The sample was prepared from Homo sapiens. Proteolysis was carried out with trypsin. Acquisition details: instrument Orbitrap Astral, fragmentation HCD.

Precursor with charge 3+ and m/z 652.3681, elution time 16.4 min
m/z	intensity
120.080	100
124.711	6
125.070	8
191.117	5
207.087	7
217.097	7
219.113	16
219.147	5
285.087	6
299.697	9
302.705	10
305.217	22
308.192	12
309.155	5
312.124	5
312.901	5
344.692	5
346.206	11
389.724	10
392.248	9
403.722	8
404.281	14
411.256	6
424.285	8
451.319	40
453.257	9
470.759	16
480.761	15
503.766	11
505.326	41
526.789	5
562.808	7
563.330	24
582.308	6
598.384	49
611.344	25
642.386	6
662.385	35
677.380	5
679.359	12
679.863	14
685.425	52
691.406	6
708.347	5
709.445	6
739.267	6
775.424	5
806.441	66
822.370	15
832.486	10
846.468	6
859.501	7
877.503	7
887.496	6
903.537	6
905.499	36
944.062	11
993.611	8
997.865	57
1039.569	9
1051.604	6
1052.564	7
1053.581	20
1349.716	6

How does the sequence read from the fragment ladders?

With m/z 652.3681 and charge 3+, the precursor has a neutral mass of 1954.082 Da.

The y series is read from the C-terminus and starts from water plus a proton (19.018):
y1 451.319: +432.301 = K(+304.21)
y2 598.384: +147.065 = F
y3 685.425: +87.041 = S
y4 832.486: +147.061 = F
y5 903.537: +71.051 = A
Between the last y ion and the whole peptide (MH+): 1051.55 = a stretch of undetermined residues

b series | from N-terminus | start H+ (1.007):
b1 392.248: +391.241 = S with the terminal +304.21
b2 505.326: +113.078 = L/I
b3 691.406: +186.080 = W
b4 806.441: +115.035 = D
b5 905.499: +99.058 = V
b6 1052.564: +147.065 = F

(tmtpro)-SLWDVFAFSFK(tmtpro), calculated mass 1954.085 Da, is the peptide that was matched. The masses do not tell L from I, so that choice is not read from the ladders.

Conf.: 99%
Interpreted peaks: 120.08 is imm. F; 191.12 is int FA-CO; 219.11 is int FA; 299.70 is y2++; 392.25 is b1+; 451.32 is y1+; 505.33 is b2+; 598.38 is y2+; 685.43 is y3+; 691.41 is b3+; 806.44 is b4+; 832.49 is y4+; 877.50 is a5+; 887.50 is b5-H2O+; 903.54 is y5+; 905.50 is b5+; 1052.56 is b6+